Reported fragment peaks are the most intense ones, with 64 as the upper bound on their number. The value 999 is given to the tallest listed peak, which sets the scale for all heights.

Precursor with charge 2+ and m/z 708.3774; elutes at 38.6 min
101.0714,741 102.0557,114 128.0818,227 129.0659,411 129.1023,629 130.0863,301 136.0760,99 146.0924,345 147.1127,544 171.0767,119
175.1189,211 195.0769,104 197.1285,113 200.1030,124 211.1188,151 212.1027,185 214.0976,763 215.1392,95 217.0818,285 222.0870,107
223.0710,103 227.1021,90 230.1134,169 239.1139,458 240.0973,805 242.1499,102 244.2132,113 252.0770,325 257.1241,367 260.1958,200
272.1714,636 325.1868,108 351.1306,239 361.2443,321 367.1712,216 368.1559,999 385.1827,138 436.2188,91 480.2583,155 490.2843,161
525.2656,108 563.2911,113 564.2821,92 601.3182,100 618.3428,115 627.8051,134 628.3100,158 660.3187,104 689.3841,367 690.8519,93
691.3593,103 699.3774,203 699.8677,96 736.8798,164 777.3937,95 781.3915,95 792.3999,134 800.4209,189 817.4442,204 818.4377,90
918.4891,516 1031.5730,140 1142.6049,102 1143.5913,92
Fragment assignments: 368.1559 (b3-NH3); 240.0973 (b2-NH3); 101.0714 (a1); 129.1023 (y1-H2O); 147.1127 (y1); 918.4891 (y8); 239.1139 (b2-H2O); 257.1241 (b2); 689.3841 (y6); 361.2443 (y3); 130.0863 (y1-NH3); 367.1712 (b3-H2O); 817.4442 (y7); 699.3774 (precursor-H2O++); 260.1958 (y2); 800.4209 (y7-NH3); 212.1027 (internal TQ-H2O); 230.1134 (internal TQ); 490.2843 (y4); 480.2583 (b4-H2O); 1031.5730 (y9); 385.1827 (b3); 200.1030 (internal QA); 618.3428 (y5); 102.0557 (Imm-E); 197.1285 (internal LT-H2O); 1142.6049 (y10-NH3); 242.1499 (internal QL); 601.3182 (y5-NH3); 699.8677 (precursor-NH3++); 215.1392 (internal LT)
Candidates, best first:
  QQQLTQAQETLK 0.99
Monoisotopic mass: 1414.7416 Da
Precursor error: -1.0 ppm
Share of listed intensity explained: 60%
Species: Homo sapiens
Measured neutral mass: 1414.740 Da
Residues the ladder does not order: none

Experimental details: This one is from Homo sapiens. Experimental condition: material: primary macrophages; treatment: influenza A virus infection (H3N2 Udorn); time: 6 h; extract: phosphopeptide enrichment (iron affinity); method: Q Exactive positive DDA top10 HCD, 110 min gradient. The fragmentation method was HCD.